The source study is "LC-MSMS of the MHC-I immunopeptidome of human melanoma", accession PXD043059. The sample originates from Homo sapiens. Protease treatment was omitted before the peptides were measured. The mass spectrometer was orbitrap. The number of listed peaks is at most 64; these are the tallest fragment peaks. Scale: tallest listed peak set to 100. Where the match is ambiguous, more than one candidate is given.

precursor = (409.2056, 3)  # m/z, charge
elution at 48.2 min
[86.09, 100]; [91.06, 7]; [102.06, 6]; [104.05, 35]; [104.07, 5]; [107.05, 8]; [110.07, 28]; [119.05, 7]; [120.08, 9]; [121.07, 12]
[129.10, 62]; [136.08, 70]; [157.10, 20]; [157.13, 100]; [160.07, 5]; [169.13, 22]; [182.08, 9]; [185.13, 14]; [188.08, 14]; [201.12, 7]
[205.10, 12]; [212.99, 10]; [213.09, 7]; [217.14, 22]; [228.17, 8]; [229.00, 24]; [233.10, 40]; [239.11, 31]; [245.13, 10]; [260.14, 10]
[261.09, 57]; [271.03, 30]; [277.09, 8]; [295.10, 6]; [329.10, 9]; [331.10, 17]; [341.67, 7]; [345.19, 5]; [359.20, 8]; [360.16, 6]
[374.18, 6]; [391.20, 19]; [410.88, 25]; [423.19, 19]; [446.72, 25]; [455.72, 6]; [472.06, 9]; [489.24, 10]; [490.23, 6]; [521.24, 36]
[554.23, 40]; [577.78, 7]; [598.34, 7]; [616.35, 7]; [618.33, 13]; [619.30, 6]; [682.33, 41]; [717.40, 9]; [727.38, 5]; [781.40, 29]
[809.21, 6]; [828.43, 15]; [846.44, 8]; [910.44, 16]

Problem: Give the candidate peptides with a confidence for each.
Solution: ALMEVKMKEM(ox)
ID confidence: 95%

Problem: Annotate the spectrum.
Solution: y2+ = 295.10, y3+ = 423.19, y4+ = 554.23, y5+ = 682.33, y5++ = 341.67, y6+ = 781.40, y6++ = 391.20, y7+ = 910.44, y7++ = 455.72, y8++ = 521.24, y9++ = 577.78, b2+ = 185.13, y2-H2O+ = 277.09, y4-CH4SO+ = 490.23, y5-CH4SO+ = 618.33, y6-CH4SO+ = 717.40, y6-CH4SO++ = 359.20, y7-CH4SO+ = 846.44, y7-H2O++ = 446.72, y8-CH4SO++ = 489.24, a2+ = 157.13, internal-LM-CO = 217.14, internal-VK = 228.17, internal-ME-CO = 233.10, internal-LM = 245.13, internal-KM = 260.14, internal-ME = 261.09, internal-MEV = 360.16, internal-LME = 374.18, L/I immonium = 86.09, E immonium = 102.06, M immonium = 104.05